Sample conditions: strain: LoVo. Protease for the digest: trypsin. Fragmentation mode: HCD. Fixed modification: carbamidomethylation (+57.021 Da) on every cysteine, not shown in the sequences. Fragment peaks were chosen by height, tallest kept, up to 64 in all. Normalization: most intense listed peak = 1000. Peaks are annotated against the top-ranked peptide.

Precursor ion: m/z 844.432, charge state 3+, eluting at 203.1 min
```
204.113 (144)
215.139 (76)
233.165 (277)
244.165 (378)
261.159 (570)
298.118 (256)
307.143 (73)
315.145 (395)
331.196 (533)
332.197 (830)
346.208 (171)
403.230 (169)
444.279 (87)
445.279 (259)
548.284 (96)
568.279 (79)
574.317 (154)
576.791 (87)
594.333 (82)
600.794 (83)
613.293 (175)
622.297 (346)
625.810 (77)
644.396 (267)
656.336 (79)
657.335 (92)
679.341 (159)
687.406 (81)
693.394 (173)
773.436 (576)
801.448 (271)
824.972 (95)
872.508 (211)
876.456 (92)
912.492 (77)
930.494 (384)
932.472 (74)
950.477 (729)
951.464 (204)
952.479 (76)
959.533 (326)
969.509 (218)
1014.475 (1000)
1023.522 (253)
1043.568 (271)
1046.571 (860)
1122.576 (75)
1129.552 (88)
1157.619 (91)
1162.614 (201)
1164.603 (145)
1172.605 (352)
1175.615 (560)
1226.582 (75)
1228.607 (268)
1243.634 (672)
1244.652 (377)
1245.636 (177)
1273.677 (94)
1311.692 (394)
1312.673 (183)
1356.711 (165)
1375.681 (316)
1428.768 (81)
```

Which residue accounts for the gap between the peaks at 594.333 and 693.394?
The residue mass of valine (V) is 99.068, which matches the gap of 99.061.

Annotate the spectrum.
y2+	244.165
y3+	331.196
y4+	444.279
y6+	644.396
y7+	773.436
y8+	872.508
y9+	959.533
y10+	1046.571
y11+	1175.615
b5+	594.333
b6+	693.394
b8+	969.509
b9+	1129.552
b10++	622.297
b8-NH3+	952.479
b10-H2O++	613.293

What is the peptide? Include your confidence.
(+43.01)-LTKAHVFECNLESSVESIISPK (confidence 98%)

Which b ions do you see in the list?
b5, b6, b8, b9 and b10.